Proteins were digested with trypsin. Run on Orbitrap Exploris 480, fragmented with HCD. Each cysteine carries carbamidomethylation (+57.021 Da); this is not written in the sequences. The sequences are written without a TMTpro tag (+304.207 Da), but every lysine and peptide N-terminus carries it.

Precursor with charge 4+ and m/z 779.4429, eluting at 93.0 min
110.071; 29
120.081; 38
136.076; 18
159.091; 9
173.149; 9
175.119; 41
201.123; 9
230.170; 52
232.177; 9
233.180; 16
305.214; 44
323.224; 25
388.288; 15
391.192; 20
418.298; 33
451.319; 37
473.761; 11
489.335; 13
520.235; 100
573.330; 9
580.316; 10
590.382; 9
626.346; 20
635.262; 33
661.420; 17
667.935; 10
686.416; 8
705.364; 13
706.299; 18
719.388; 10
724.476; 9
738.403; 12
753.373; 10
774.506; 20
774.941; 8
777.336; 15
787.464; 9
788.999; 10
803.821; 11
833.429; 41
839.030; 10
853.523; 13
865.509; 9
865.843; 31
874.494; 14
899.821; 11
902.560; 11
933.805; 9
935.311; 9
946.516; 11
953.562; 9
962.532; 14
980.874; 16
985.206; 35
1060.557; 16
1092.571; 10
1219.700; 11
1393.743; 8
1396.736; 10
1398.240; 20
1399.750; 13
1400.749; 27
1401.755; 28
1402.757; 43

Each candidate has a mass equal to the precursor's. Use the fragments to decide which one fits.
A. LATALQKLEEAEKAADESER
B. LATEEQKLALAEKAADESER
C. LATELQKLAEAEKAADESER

(A)

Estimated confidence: almost certain, 99%
Peaks accounted for:
  175.119 y1
  391.192 y3
  520.235 y4
  635.262 y5
  706.299 y6
  777.336 y7
  705.364 y10(2+)
  738.403 y14(3+)
  899.821 y19(3+)
  418.298 b1
  489.335 b2
  590.382 b3
  661.420 b4
  774.506 b5
  902.560 b6
  667.935 b7(2+)
  724.476 b8(2+)
  788.999 b9(2+)
  853.523 b10(2+)
  953.562 b12(2+)
  803.821 b14(3+)
  865.843 b16(3+)
  980.874 b19(3+)
  774.941 precursor-18(4+)
  305.214 whole tag